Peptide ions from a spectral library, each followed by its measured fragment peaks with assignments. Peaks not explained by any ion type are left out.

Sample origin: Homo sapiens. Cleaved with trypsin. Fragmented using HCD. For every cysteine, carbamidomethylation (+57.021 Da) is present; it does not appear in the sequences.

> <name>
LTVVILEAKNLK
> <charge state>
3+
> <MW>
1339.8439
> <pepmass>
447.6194
129.102	233 y_1-H2O
130.086	85 y_1-NH3
147.112	142 y_1
171.148	527 internal-VV-CO
173.128	455 internal-TV-CO
183.112	90 internal-TV-H2O
185.164	373 internal-VI-CO
187.143	623 a_2
197.127	186 b_2-H2O
199.143	451 internal-VV
199.179	262 internal-IL-CO
200.137	100 internal-AK
201.122	388 internal-TV
213.159	232 internal-VI
215.138	353 b_2
227.174	141 internal-IL
243.132	82 internal-LE
287.189	63 y_5++
296.196	126 b_3-H2O
300.191	237 internal-TVV
312.226	180 internal-VVI
314.170	62 internal-LEA
342.703	60 y_6-H2O++
356.219	59 internal-ILE
374.238	282 y_3
408.250	336 y_7++
413.275	70 b_4
464.793	418 y_8++
502.332	187 y_4
514.327	349 y_9++
563.860	191 y_10++
573.369	498 y_5
614.387	84 y_11++
684.399	191 y_6-H2O
702.411	765 y_6
815.494	1000 y_7
928.577	582 y_8
1027.641	169 y_9
How sure: firm

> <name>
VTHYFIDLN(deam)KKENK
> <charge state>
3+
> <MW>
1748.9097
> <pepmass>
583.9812
110.073	757 imm H
120.082	227 imm F
129.104	1000 y_1-H2O
136.077	359 imm Y
147.114	188 y_1
173.129	156 a_2
261.158	145 y_2
315.186	181 y_5-NH3++
320.173	243 b_3-H2O
323.700	544 y_5++
338.185	294 b_3
372.196	184 b_6-H2O++
381.215	267 y_6++
428.756	152 y_7-H2O++
429.247	220 y_7-NH3++
437.757	665 y_7++
500.283	201 y_4-H2O
517.276	269 y_12+++
517.609	312 y_12+++ iso1
517.946	324 y_12+++ iso2
518.298	273 y_4
646.399	263 y_5
761.422	852 y_6
876.431	305 b_7
How sure: firm